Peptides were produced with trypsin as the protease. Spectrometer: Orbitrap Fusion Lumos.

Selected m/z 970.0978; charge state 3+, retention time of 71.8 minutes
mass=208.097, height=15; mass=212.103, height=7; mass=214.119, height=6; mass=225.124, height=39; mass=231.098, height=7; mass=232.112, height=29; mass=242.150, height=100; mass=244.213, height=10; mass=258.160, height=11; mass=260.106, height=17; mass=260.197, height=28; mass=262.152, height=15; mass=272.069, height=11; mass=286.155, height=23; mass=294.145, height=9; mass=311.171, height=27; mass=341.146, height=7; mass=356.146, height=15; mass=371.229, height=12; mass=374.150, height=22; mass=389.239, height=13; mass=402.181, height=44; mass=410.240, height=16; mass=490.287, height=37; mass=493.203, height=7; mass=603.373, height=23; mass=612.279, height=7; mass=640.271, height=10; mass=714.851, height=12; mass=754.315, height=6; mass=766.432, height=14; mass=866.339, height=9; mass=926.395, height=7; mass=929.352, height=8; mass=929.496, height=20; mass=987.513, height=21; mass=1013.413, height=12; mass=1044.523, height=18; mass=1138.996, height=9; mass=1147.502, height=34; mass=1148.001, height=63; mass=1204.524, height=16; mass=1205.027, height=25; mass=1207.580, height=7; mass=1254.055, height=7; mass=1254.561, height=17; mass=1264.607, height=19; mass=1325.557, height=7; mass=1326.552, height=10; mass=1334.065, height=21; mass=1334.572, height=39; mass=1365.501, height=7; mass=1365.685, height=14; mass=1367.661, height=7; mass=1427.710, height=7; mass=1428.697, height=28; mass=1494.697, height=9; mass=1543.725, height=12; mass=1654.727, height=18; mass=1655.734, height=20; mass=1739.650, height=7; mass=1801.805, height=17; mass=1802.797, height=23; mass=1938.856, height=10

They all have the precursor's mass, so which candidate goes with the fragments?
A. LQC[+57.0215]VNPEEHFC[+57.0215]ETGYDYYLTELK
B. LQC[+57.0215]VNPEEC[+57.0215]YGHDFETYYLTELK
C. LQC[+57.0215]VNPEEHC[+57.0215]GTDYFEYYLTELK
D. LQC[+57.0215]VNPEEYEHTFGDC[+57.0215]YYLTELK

The answer is A, LQC[+57.0215]VNPEEHFC[+57.0215]ETGYDYYLTELK. Matched b and y ions stand at 20 for A, 13 for B, 14 for C and 13 for D.

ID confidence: firm
Annotation: int. NP (212.103), int. VN (214.119), b2-NH3 (225.124), int. ET (231.098), int. C[+57.0215]V-CO (232.112), b2 (242.150), int. C[+57.0215]V (260.106), y2 (260.197), int. VNP (311.171), int. NPE (341.146), int. PEE (356.146), y3-H2O (371.229), int. C[+57.0215]VN (374.150), y3 (389.239), b3 (402.181), y4 (490.287), int. PEEH (493.203), y5 (603.373), int. PEEHF (640.271), y6 (766.432), y7 (929.496), y8 (1044.523), y18-NH3²⁺ (1138.996), y18²⁺ (1147.502), y18²⁺+i (1148.001), y19²⁺ (1204.524), y19²⁺+i (1205.027), y9 (1207.580), y20²⁺ (1254.055), b10 (1254.561), y10 (1264.607), y21-NH3²⁺ (1325.557), y21²⁺ (1334.065), y21²⁺+i (1334.572), y12 (1494.697), y13 (1654.727), y13+i (1655.734), y14 (1801.805), y14+i (1802.797), y15 (1938.856)